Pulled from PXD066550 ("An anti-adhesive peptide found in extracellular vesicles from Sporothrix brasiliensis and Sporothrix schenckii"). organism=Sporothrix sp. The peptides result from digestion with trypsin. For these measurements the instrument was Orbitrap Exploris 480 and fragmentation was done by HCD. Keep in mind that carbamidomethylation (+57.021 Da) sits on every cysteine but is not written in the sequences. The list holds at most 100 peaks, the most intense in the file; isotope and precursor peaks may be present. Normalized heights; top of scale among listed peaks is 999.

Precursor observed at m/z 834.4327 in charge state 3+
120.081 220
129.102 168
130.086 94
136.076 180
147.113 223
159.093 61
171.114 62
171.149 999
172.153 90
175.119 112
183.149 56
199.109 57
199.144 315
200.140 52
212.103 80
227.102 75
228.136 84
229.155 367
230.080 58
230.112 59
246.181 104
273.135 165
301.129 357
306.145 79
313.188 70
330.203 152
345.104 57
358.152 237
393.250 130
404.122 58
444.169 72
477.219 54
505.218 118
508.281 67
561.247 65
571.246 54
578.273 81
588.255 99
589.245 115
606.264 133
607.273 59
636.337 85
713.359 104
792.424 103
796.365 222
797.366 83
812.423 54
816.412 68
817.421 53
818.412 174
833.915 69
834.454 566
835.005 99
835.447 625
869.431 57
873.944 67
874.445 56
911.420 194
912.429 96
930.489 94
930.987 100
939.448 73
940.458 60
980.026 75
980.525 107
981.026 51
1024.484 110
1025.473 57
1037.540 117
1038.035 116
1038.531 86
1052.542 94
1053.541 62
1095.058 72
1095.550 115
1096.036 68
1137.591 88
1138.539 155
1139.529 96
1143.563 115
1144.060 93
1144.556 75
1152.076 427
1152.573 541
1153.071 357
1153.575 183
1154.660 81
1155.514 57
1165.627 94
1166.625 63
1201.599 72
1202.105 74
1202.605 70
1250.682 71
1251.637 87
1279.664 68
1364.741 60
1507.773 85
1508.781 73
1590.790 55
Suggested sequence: VVNDDVLRPEILNLDCGADFVK, probability 99%
Chemical formula: C109H177N29O36S | Monoisotopic mass: 2500.2632 Da | Mass error: +5.2 ppm | Matched intensity: 55% | Backbone bonds with an ion: 18 of 21 | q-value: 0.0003 | Measured neutral mass: 2500.276 Da
Fragment annotation: 120.081: imm. F | 129.102: y1-H2O | 130.086: y1-NH3 | 147.113: y1 | 171.149: a2 | 172.153: a2 isotope | 199.109: int(PE-CO) | 199.144: b2 | 200.140: int(LN-CO) | 227.102: int(PE) | 228.136: int(LN) | 229.155: y2-NH3 | 230.080: int(ND) | 246.181: y2 | 313.188: b3 | 345.104: int(NDD) | 393.250: y3 | 404.122: int(DCGA) | 508.281: y4 | 561.247: y10-NH3^2+ | 636.337: y6 | 796.365: y7 | 797.366: y7 isotope | 873.944: y15^2+ | 874.445: y15^2+ isotope | 930.489: y16^2+ | 930.987: y16^2+ isotope | 980.026: y17^2+ | 980.525: y17^2+ isotope | 981.026: y17^2+ 2nd isotope | 1024.484: y9 | 1037.540: y18^2+ | 1038.035: y18^2+ isotope | 1038.531: y18^2+ 2nd isotope | 1095.058: y19^2+ | 1137.591: b10 | 1138.539: y10 | 1143.563: y20-NH3^2+ | 1144.060: y20-NH3^2+ isotope | 1144.556: y20-NH3^2+ 2nd isotope | 1152.076: y20^2+ | 1152.573: y20^2+ isotope | 1153.071: y20^2+ 2nd isotope | 1153.575: y20^2+ 3rd isotope | 1201.599: y21^2+ | 1202.105: y21^2+ isotope | 1202.605: y21^2+ 2nd isotope | 1250.682: b11 | 1590.790: y14